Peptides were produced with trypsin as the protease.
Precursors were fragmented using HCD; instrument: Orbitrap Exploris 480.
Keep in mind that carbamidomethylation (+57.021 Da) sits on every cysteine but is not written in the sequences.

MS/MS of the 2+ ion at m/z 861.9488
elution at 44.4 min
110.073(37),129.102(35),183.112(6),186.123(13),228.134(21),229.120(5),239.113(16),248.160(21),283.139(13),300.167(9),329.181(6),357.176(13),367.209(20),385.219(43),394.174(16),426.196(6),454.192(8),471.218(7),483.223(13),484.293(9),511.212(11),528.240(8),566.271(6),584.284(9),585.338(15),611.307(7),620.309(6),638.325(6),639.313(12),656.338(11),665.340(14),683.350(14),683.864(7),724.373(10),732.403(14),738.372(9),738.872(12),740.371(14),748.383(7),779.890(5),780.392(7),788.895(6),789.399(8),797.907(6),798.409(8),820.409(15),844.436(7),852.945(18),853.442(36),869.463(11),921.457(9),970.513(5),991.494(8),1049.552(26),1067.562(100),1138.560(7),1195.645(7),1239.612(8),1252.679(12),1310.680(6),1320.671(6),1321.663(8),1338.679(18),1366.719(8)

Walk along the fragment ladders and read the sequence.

Since the precursor at m/z 861.9488 has charge 2+, its neutral mass is 1721.883 Da.

Start at 19.018 (water plus a proton) and follow the y series from the C-terminus:
y2 248.160: +229.142 = maybe K + T; order not shown
y3 385.219: +137.059 = H
y5 585.338: +200.119 = maybe L/I + S, or T + V; order not shown
y6 732.403: +147.065 = F
y7 869.463: +137.060 = H
y8 970.513: +101.050 = T
y9 1067.562: +97.049 = P
y11 1252.679: +185.117 = maybe G + K; order not shown
y12 1366.719: +114.040 = N
From the last y ion to the whole peptide (MH+): 356.17 = an unresolved gap

The b ladder begins at 1.007 (a proton) and is read from the N-terminus:
b ion 228.134: +227.127 = maybe A + R, or L/I + N, or Q + V; order not shown
b ion 357.176: +129.042 = E
b ion 471.218: +114.042 = N
b ion 528.240: +57.022 = G
b ion 656.338: +128.098 = K
b ion 991.494: +335.156 = an unresolved gap
b ion 1138.560: +147.066 = F
b ion 1239.612: +101.052 = T
b ion 1338.679: +99.067 = V
Spacing between the final b ion and MH+ minus water: 366.20 = an unresolved gap

The steps fix [227.127 Da]ENGKPTHFTVH[229.142 Da], where a mass stands for residues that they leave open.

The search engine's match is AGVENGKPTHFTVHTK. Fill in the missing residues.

227.127: AGV, 227.127 by calculation
229.142: TK, 229.143 by calculation
The whole peptide comes to 1721.885 Da, against 1721.883 measured.

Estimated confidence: very strong, 99%
Fragment assignments: immonium H (110.073) | y1-18 (129.102) | int(GK) (186.123) | b3 (228.134) | int(TH) (239.113) | y2 (248.160) | int(NGK) (300.167) | a4 (329.181) | b4 (357.176) | y3-18 (367.209) | y3 (385.219) | b5-17 (454.192) | b5 (471.218) | b6-17 (511.212) | b6 (528.240) | int(PTHFT) (584.284) | y5 (585.338) | b12-18^2 (611.307) | b12^2 (620.309) | b7-18 (638.325) | b7-17 (639.313) | b7 (656.338) | int(PTHFTV) (683.350) | y12^2 (683.864) | y6 (732.403) | b14^2 (738.372) | b14^2 M+1 (738.872) | y13^2 (748.383) | b15-18^2 (779.890) | b15-18^2 M+1 (780.392) | b15^2 (788.895) | y14-17^2 (789.399) | precursor-18^2 (852.945) | precursor-17^2 (853.442) | y7 (869.463) | y8 (970.513) | b10 (991.494) | y9-18 (1049.552) | y9 (1067.562) | b11 (1138.560) | b12 (1239.612) | y11 (1252.679) | a13 (1310.680) | b13-18 (1320.671) | b13-17 (1321.663) | b13 (1338.679) | y12 (1366.719)